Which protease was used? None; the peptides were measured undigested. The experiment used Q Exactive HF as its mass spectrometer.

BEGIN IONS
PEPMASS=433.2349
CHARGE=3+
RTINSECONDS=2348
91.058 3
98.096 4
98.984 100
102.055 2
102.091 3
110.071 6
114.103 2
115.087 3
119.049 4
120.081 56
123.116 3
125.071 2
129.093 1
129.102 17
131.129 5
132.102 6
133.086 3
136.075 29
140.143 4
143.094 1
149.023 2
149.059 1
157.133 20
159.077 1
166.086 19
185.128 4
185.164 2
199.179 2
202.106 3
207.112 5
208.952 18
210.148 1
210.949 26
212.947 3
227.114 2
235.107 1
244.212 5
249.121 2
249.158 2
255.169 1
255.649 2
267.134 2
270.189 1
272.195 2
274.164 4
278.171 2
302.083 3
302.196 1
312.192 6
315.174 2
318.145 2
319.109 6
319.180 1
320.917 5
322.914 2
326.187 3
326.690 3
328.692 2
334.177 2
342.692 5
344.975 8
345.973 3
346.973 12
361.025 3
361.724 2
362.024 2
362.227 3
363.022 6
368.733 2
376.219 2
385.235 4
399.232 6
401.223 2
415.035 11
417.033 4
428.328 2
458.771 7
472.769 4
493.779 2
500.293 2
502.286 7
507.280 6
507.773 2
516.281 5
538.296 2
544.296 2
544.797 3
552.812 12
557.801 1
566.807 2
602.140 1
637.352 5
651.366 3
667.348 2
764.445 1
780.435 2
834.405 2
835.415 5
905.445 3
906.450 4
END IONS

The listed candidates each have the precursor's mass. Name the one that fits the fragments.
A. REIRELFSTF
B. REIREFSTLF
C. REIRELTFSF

A, which is REIRELFSTF. Matched b and y ion counts: 8 for A, 5 for B and 5 for C.

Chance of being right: 0.99
Peak identities: {"imm F": 120.081, "y1": 166.086, "b8-H2O++": 507.280, "b3": 399.232, "b8++": 516.281, "b5++": 342.692, "b7++": 472.769, "b8-NH3++": 507.773, "imm E": 102.055, "b6-NH3": 780.435, "b4++": 278.171, "b9++": 566.807, "y2": 267.134, "b5-NH3": 667.348, "b5-NH3++": 334.177, "y2-H2O": 249.121, "b9-H2O++": 557.801}